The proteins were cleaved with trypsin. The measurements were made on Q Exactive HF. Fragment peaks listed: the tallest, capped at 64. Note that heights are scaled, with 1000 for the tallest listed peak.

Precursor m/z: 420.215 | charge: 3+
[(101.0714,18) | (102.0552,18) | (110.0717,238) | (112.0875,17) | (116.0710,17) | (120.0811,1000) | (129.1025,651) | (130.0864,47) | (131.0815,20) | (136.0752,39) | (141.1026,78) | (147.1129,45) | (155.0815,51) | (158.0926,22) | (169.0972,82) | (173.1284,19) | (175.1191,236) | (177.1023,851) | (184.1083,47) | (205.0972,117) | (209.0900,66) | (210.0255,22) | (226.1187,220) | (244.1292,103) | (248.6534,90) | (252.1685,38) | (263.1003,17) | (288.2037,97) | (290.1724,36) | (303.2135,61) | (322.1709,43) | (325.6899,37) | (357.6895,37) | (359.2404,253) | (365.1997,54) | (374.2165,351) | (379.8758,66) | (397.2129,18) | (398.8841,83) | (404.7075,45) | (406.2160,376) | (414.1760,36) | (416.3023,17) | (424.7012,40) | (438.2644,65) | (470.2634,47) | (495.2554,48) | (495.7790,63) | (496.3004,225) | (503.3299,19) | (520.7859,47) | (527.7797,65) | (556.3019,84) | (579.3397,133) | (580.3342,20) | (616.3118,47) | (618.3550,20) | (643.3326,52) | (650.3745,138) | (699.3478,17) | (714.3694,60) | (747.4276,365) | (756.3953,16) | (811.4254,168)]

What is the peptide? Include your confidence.
1) GFDKPAM(+15.99)HAIR (confidence 0.99)

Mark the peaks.
175.1191 y1 +R; 288.2037 y2 +I; 359.2404 y3 +A; 496.3004 y4 +H; 248.6534 y4++; 643.3326 y5 +M(+15.99); 322.1709 y5++; 714.3694 y6 +A; 357.6895 y6++; 811.4254 y7 +P; 406.2160 y7++; 470.2634 y8++ +K; 527.7797 y9++ +D; 205.0972 b2 +GF; 616.3118 b6; 158.0926 y1-NH3; 579.3397 y5-CH4SO; 290.1724 y5-CH4SO++; 650.3745 y6-CH4SO; 325.6899 y6-CH4SO++; 747.4276 y7-CH4SO; 374.2165 y7-CH4SO++; 438.2644 y8-CH4SO++; 495.7790 y9-CH4SO++; 699.3478 b7-CH4SO; 177.1023 a2; 398.8841 parent-CH4SO+++; 141.1026 internal-PA-CO; 169.0972 internal-PA; 244.1292 internal-DK; 263.1003 internal-FD; 110.0717 imm H; 112.0875 imm R-NH3; 120.0811 imm F

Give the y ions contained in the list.
y1, y2, y3, y4, y5, y6, y7, y8 and y9.

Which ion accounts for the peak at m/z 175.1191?
You are looking at y1 at m/z 175.1191, which corresponds to the last residue (R), charge 1+.

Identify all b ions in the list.
b2 and b6.